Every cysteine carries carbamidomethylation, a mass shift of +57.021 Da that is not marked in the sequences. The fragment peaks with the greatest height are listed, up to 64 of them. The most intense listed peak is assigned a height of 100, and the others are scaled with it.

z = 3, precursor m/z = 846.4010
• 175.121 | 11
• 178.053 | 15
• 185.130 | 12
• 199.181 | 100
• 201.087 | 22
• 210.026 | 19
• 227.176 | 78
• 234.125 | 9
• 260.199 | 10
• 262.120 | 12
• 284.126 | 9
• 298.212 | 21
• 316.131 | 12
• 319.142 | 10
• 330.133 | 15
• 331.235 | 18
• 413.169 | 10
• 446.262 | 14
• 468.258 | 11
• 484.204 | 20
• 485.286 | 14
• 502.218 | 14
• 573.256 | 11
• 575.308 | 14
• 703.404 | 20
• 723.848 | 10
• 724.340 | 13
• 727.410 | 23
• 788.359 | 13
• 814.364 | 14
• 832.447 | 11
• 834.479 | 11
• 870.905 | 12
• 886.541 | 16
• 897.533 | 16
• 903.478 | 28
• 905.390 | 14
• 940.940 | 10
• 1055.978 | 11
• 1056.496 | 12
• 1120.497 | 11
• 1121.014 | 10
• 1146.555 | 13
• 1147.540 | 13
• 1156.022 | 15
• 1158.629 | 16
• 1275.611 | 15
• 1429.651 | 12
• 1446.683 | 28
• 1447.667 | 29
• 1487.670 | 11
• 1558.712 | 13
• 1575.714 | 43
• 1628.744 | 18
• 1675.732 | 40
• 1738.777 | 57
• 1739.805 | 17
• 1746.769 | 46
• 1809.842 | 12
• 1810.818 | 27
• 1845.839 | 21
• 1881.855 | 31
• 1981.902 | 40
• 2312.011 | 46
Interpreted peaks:
mz,ion
260.199,y2
331.235,y3
446.262,y4
575.308,y5
703.404,y6
832.447,y7
903.478,y8
1146.555,y10
1275.611,y11
1446.683,y13
723.848,y13^2
1575.714,y14
788.359,y14^2
1738.777,y15
1809.842,y16
940.940,y17^2
1981.902,y18
1055.978,y19^2
1120.497,y20^2
1156.022,y21^2
227.176,b2
298.212,b3
1429.651,y13-17
1558.712,y14-17
1487.670,b14-18
199.181,a2
185.130,int. LA
201.087,int. AE
330.133,int. AEE
502.218,int. EKED
Best candidate: ILAEETAAYEGNENEAEKEDALK
Estimated confidence: 99%
Calculated mass: 2536.1817 Da | Mass error: -0.2 ppm | Backbone bonds with an ion: 18 of 22 | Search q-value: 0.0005 | Organism: Saccharomyces cerevisiae | Stretches of unproven order: G11-N12, N14-E15, L22-K23

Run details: Species in the dataset: Chlamydomonas reinhardtii and Saccharomyces cerevisiae. Sample conditions: material: cell lysate; medium: full medium with 2% glucose; extract: GFP-Trap co-immunoprecipitation, on-bead tryptic digest. Proteins were digested with trypsin. The mass spectrometer was Q Exactive HF. Fragment peaks have been charge-reduced to 1+ wherever their charge could be determined.